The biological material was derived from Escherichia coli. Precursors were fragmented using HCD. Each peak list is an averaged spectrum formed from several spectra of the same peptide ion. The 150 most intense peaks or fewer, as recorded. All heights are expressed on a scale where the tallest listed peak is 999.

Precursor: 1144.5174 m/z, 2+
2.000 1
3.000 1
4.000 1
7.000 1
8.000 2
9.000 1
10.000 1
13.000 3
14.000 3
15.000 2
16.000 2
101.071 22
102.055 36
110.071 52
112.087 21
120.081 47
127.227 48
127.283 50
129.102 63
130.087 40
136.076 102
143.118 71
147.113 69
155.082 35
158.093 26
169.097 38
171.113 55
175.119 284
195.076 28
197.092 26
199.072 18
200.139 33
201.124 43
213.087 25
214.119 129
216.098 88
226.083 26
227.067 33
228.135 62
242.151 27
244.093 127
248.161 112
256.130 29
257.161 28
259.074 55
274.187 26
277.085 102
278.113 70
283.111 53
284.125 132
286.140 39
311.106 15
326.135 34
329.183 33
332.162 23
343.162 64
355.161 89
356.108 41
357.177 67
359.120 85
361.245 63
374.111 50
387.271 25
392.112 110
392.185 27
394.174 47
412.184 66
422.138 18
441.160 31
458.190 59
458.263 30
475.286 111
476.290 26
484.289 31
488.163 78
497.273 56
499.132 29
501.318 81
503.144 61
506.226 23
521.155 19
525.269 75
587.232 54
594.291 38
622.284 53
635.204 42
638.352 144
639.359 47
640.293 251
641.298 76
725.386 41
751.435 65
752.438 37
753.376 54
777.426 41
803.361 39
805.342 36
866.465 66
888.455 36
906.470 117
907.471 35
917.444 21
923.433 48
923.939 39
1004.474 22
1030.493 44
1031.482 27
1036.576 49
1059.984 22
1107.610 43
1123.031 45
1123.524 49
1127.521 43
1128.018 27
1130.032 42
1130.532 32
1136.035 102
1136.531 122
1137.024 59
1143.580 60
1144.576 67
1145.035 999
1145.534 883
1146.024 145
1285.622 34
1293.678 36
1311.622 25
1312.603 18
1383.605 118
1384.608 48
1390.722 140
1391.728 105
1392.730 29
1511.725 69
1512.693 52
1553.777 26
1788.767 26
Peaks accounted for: 147.113: y1, 248.161: y2, 361.245: y3, 475.286: y4, 638.352: y5, 751.435: y6, 866.465: y7, 1036.576: y9, 1107.610: y10, 1293.678: y12, 1390.722: y13, 1553.777: y14, 129.102: y1-H2O, 130.087: y1-NH3, 458.263: y4-NH3, 197.092: b2-H2O, 326.135: b3-H2O, 441.160: b4-H2O, 242.151: int AGI, 284.125: int PGE, 286.140: int GID, 329.183: int NLT, 355.161: int PGEA, 357.177: int AGID, 392.112: int DEM[Oxidation], 392.185: int DIY, 412.184: int PGEAG, 506.226: int DIYN, 521.155: int EDEM[Oxidation], 525.269: int PGEAGI, 102.055: imm(E), 136.076: imm(Y), 476.290: y4 13C, 639.359: y5 13C, 752.438: y6 13C, 1391.728: y13 13C, 1392.730: y13 13C2
Leading candidate: VN[Deamidated]EDEM[Oxidation]YPGEAGIDIYNLTK
Confidence: confident
Theoretical neutral mass: 2287.0202 Da
Share of listed intensity explained: 25%
Cleavages seen: 12 of 19